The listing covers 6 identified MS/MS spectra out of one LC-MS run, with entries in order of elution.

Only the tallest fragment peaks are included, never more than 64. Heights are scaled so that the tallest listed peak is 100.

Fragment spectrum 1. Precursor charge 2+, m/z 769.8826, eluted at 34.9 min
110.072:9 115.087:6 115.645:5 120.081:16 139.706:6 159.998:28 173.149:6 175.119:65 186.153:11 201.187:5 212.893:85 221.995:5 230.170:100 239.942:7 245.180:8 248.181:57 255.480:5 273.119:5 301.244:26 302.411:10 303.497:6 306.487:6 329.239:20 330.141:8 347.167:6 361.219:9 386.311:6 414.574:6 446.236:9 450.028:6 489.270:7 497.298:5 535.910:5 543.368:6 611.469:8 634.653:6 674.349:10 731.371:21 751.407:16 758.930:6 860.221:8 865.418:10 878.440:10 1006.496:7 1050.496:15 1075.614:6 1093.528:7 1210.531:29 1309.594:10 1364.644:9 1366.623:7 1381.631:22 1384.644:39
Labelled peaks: 175.12: y_1 +R; 347.17: y_3 +GD; 446.24: y_4 +V; 865.42: y_8; 1050.50: y_10 +GQ; 1210.53: y_11 +C[+57.0215]; 329.24: b_1 +[+229.1629]-V; 489.27: b_2 +C[+57.0215]; 674.35: b_4 +GQ; 731.37: b_5 +G; 878.44: b_6 +F; 1006.50: b_7 +Q; 1093.53: b_8 +S; 1364.64: b_11 +VGD; 273.12: y_2-NH3; 330.14: y_3-NH3; 301.24: a_1; 120.08: immonium F; 230.17: tag ion
Putative peptide: [+229.1629]-VC[+57.0215]GQGFQSVGDR
Confidence in the match: 99%
Precursor error: -0.2 ppm
Explained intensity: 47%
Protein match: Phosphoribosylformylglycinamidine synthase subunit PurL (purL, Q55041)
Position in protein: 589-600
Species: Synechococcus elongatus

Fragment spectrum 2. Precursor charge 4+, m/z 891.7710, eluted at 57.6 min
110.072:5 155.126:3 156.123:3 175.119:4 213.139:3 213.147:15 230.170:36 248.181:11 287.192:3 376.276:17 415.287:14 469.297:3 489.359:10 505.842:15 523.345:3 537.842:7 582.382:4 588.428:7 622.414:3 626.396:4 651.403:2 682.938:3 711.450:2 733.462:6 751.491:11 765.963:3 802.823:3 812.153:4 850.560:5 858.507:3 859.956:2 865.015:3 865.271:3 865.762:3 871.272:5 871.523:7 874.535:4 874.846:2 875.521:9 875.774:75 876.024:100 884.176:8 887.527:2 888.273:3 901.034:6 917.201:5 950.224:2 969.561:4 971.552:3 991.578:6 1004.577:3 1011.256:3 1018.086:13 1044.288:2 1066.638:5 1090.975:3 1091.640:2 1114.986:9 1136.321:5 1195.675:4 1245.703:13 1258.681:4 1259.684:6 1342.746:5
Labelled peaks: 376.28: y_1 +K[+229.1629]; 489.36: y_2 +L; 588.43: y_3 +V; 751.49: y_4 +Y; 850.56: y_5 +V; 1066.64: y_7 +SE; 1195.68: y_8 +E; 1342.75: y_9 +F; 901.03: y_11 2+ +TK[+229.1629]; 969.56: y_12 2+ +H; 1018.09: y_13 2+ +P; 1245.70: y_18 2+; 1011.26: y_21 3+ +LAK[+229.1629]; 1044.29: y_22 3+ +V; 287.19: b_1 +[+229.1629]-G; 537.84: b_6 2+; 469.30: b_3-CH4SO; 582.38: b_4-CH4SO; 875.77: precursor-CH4SO 4+; 110.07: immonium H; 230.17: tag ion; 876.02: precursor-CH4SO 4+ M+1
Putative peptide: [+229.1629]-GM[+15.9949]VLAK[+229.1629]PGSITPHTK[+229.1629]FESEVYVLK[+229.1629]
Confidence in the match: 99%
Precursor error: -1.7 ppm
Explained intensity: 62%
Protein match: Elongation factor Tu (tuf, P33171)
Position in protein: 300-323
Species: Synechococcus elongatus

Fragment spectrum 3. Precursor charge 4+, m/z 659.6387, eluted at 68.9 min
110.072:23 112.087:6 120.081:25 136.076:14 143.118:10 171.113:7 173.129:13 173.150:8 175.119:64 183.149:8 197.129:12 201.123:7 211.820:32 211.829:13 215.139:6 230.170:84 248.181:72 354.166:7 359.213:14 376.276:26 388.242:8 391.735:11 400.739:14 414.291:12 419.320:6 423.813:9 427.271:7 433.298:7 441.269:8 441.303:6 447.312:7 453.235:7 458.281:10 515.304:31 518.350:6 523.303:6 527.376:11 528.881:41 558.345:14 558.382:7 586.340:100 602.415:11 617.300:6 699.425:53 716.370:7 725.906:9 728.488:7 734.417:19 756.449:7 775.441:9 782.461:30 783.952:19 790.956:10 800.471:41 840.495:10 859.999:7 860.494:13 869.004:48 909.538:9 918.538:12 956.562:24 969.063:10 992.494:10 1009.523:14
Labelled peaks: 175.12: y_1 +R; 388.24: y_3 +GR; 1009.52: y_8; 734.42: y_10 2+ +TK[+229.1629]; 783.95: y_11 2+ +V; 840.50: y_12 2+ +I; 869.00: y_13 2+ +G; 918.54: y_14 2+ +V; 969.06: y_15 2+ +T; 359.21: b_1 +[+229.1629]-E; 458.28: b_2 +V; 515.30: b_3 +G; 586.34: b_4 +A; 699.43: b_5 +L; 800.47: b_6 +T; 956.56: b_8 +VG; 992.49: y_8-NH3; 725.91: y_10-NH3 2+; 775.44: y_11-NH3 2+; 860.00: y_13-H2O 2+; 860.49: y_13-NH3 2+; 909.54: y_14-H2O 2+; 782.46: b_6-H2O; 558.35: a_4; 143.12: internal-GI-CO; 171.11: internal-GI; 173.13: internal-TV-CO; 197.13: internal-LT-H2O; 201.12: internal-TV; 215.14: internal-LT; 558.38: internal-VTK[+229.1629]; 112.09: immonium R-NH3; 120.08: immonium F; 230.17: tag ion
Putative peptide: [+229.1629]-EVGALTVGIVTK[+229.1629]PFTFEGRR
Confidence in the match: 99%
Precursor error: -0.2 ppm
Explained intensity: 65%
Protein match: Cell division protein FtsZ (ftsZ, O85785)
Position in protein: 149-168
Species: Synechococcus elongatus

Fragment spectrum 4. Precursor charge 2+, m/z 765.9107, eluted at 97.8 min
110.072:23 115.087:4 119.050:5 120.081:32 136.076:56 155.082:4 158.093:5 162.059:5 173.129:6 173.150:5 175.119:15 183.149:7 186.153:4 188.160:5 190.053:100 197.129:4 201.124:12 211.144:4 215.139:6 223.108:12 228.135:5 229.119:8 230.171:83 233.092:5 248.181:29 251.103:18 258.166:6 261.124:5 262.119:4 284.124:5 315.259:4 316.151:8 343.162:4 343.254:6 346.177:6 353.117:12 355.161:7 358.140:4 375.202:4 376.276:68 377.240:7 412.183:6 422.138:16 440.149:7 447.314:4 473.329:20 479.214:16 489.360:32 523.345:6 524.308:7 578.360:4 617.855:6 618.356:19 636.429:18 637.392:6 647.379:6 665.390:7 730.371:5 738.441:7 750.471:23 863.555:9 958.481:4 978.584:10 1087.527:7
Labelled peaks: 376.28: y_1 +K[+229.1629]; 489.36: y_2 +L; 636.43: y_3 +F; 750.47: y_4 +N; 863.56: y_5 +I; 978.58: y_6 +D; 190.05: b_1 +[+42.0106]-M[+15.9949]; 353.12: b_2 +Y; 440.15: b_3 +S; 422.14: b_3-H2O; 162.06: a_1; 173.13: internal-SL-CO; 201.12: internal-SL; 223.11: internal-YS-CO; 228.14: internal-IN; 229.12: internal-LD; 233.09: internal-YS-H2O; 251.10: internal-YS; 262.12: internal-NF; 316.15: internal-SLD; 343.16: internal-DIN; 375.20: internal-INF; 479.21: internal-YSLD; 120.08: immonium F; 136.08: immonium Y; 230.17: tag ion
Putative peptide: [+42.0106]-M[+15.9949]YSLDINFLK[+229.1629]
Confidence in the match: 99%
Precursor error: +4.3 ppm
Explained intensity: 67%

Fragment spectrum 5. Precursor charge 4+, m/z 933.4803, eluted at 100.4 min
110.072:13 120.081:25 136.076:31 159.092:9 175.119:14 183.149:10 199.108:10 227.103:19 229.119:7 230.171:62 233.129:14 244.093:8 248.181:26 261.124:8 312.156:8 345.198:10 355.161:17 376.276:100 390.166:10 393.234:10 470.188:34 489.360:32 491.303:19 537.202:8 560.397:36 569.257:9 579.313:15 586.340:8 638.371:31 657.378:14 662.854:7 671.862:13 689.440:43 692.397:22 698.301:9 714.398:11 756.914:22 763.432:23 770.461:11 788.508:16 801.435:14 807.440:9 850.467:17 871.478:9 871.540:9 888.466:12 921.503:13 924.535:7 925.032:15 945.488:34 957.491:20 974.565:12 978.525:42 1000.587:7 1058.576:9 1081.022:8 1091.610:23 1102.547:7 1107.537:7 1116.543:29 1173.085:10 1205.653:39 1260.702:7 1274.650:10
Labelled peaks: 376.28: y_1 +K[+229.1629]; 491.30: y_2 +D; 638.37: y_3 +F; 801.44: y_4 +Y; 888.47: y_5 +S; 945.49: y_6 +G; 1058.58: y_7 +L; 1274.65: y_9 +SE; 345.20: b_1 +[+229.1629]-D; 586.34: b_4 +AAV; 657.38: b_5 +A; 770.46: b_6 +I; 662.85: b_11-NH3 2+; 1107.54: b_20-NH3 2+; 120.08: immonium F; 136.08: immonium Y; 230.17: tag ion
Putative peptide: [+229.1629]-DAAVAIVSDRNGITQGDC[+57.0215]SAIISELGSYFDK[+229.1629]
Confidence in the match: 90%
Precursor error: -0.1 ppm
Explained intensity: 35%

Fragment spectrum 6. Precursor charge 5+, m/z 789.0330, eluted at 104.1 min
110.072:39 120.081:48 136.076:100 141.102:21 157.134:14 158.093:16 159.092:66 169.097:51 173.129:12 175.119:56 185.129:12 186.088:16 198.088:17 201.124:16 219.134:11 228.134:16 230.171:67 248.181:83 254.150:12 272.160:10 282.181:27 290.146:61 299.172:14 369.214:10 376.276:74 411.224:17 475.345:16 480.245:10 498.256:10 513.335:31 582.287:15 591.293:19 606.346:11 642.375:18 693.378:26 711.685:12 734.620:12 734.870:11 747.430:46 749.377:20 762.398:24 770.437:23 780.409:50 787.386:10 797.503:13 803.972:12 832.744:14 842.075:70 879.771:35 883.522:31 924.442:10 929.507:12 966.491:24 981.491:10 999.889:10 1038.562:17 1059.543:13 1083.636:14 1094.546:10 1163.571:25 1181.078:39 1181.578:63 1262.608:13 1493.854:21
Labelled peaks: 376.28: y_1 +K[+229.1629]; 513.34: y_2 +H; 642.38: y_3 +E; 770.44: y_4 +Q; 883.52: y_5 +L; 1083.64: y_7 +SI; 1493.85: y_11; 747.43: y_11 2+; 803.97: y_12 2+ +L; 606.35: b_3 +[+229.1629]-FQT; 693.38: b_4 +S; 780.41: b_5 +S; 966.49: b_6 +W; 1094.55: b_7 +Q; 1181.58: b_8 +S; 762.40: b_5-H2O; 1163.57: b_8-H2O; 254.15: internal-ALS-H2O; 272.16: internal-ALS; 282.18: internal-LPA; 369.21: internal-SLPA; 411.22: internal-PALE; 498.26: internal-PALES; 110.07: immonium H; 120.08: immonium F; 159.09: immonium W; 230.17: tag ion
Putative peptide: [+229.1629]-FQTSSWQSLPALSGQSEATVLPALESILQEHK[+229.1629]
Confidence in the match: 90%
Precursor error: +7.6 ppm
Explained intensity: 47%
Protein match: Carboxysome assembly protein CcmM (ccmM, Q03513)
Position in protein: 483-514
Species: Synechococcus elongatus

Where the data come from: Origin (species): Synechococcus elongatus PCC 7942 = FACHB-805. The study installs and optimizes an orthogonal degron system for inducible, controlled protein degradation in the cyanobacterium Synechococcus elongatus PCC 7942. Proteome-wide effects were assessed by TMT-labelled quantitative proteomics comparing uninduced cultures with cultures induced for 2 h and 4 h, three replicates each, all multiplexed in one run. Acetone precipitation, TFE-assisted reduction/alkylation, trypsin/LysC digestion, C18 StageTip cleanup, TMT labelling and pooling; nanoLC C18 125-min gradient on Q Exactive HF-X, top-15 HCD DDA. Conditions of this sample: strain: PCC 7942; method: TMT labelling, nanoLC-MS/MS Q Exactive HF-X, HCD DDA; mixed conditions: uninduced, 2 h induced, 4 h induced degron system (3 replicates each). enzyme=trypsin.